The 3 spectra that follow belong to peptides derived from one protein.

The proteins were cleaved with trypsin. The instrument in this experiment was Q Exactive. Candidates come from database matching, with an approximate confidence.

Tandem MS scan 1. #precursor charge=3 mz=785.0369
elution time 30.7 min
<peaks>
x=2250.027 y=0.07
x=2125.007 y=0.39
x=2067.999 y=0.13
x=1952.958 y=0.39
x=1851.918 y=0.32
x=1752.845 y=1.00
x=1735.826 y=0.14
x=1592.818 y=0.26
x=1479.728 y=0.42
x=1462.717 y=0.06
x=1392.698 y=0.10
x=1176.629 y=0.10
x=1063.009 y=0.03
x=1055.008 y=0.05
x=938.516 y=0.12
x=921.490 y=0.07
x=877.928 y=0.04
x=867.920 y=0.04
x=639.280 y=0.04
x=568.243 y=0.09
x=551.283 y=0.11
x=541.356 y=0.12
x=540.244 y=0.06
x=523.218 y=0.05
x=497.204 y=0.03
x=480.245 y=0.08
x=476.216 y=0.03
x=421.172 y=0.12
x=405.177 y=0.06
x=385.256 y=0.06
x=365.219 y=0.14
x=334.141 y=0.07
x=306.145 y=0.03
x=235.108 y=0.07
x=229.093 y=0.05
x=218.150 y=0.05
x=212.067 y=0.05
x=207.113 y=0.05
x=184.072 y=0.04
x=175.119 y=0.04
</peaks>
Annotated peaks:
175.119,y1 +R
385.256,y3 +PL
541.356,y4 +R
938.516,y8
1176.629,y10 +TH
1392.698,y12 +SE
1479.728,y13 +S
1592.818,y14 +I
1752.845,y15 +C(cam)
1851.918,y16 +V
1952.958,y17 +T
2067.999,y18 +D
2125.007,y19 +G
1063.009,y19^2
229.093,b2 +NN
921.490,y8-NH3
1735.826,y15-NH3
867.920,y15-H2O^2
212.067,b2-NH3
Putative peptide: NNGDTVC(cam)ISSETHPNADRPLR - high, 99%

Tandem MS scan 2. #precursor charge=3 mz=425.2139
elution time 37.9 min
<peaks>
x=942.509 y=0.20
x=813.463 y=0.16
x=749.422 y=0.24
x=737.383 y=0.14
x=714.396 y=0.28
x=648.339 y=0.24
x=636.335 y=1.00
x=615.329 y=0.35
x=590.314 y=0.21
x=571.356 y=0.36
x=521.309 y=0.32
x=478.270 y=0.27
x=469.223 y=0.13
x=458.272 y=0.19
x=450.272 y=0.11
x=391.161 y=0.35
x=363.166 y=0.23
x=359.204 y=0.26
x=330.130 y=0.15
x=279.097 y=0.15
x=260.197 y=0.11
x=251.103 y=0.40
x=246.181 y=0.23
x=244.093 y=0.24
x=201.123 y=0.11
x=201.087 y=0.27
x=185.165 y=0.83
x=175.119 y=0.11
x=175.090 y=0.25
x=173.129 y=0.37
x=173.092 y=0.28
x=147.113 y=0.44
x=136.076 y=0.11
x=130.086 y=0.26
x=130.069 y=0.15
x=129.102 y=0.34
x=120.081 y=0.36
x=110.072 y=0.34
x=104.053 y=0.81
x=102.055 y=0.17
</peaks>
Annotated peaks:
147.113,y1 +K
260.197,y2 +I
478.270,y4 +SM
615.329,y5 +H
714.396,y6 +V
813.463,y7 +V
942.509,y8 +E
129.102,y1-H2O
130.086,y1-NH3
175.090,a2
330.130,AEE internal
469.223,HSMI internal
102.055,imm. E
104.053,imm. M
110.072,imm. H
Putative peptide: MAEEVVHSMIK - high, 99%
Further peaks fit a co-eluting peptide: VIDAGFVK (2+), giving y2 246.181, y4 450.272, y5 521.309, y6 636.335, y7 749.422

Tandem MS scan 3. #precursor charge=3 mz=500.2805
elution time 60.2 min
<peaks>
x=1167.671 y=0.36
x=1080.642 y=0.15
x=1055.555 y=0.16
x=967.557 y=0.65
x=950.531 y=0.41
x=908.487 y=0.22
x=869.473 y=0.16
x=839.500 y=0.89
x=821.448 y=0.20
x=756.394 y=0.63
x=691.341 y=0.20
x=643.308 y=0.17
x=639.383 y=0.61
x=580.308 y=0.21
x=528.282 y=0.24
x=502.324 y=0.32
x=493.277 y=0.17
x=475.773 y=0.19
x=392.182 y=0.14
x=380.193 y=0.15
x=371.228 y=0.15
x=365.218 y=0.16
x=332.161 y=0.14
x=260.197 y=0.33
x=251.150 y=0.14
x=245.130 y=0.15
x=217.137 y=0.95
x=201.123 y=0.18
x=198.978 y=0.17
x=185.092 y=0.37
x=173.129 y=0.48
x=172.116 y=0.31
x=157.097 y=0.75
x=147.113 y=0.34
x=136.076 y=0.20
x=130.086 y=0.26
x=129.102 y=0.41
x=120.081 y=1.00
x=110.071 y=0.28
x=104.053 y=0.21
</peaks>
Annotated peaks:
147.113,y1 +K
260.197,y2 +L
502.324,y4 +LE
639.383,y5 +H
839.500,y7 +SL
967.557,y8 +Q
1080.642,y9 +L
1167.671,y10 +S
185.092,b2 +SP
332.161,b3 +F
129.102,y1-H2O
130.086,y1-NH3
371.228,y3-H2O
950.531,y8-NH3
475.773,y8-NH3^2
643.308,b6-NH3
157.097,a2
173.129,SL-CO internal
201.123,SL internal
245.130,PF internal
251.150,LH internal
380.193,HLE internal
493.277,LHLE internal
110.071,imm. H
120.081,imm. F
Putative peptide: SPFSLQSLHLELK - high, 99%

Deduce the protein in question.
Uncharacterized protein (FUT82_13770, A0A0B7GQJ2, Treponema phagedenis).

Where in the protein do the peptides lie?
NNGDTVCISSETHPNADRPLR (24-44), SPFSLQSLHLELK (52-64), MAEEVVHSMIK (150-160).

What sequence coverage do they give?
In residues: 45 of 212, or 21%.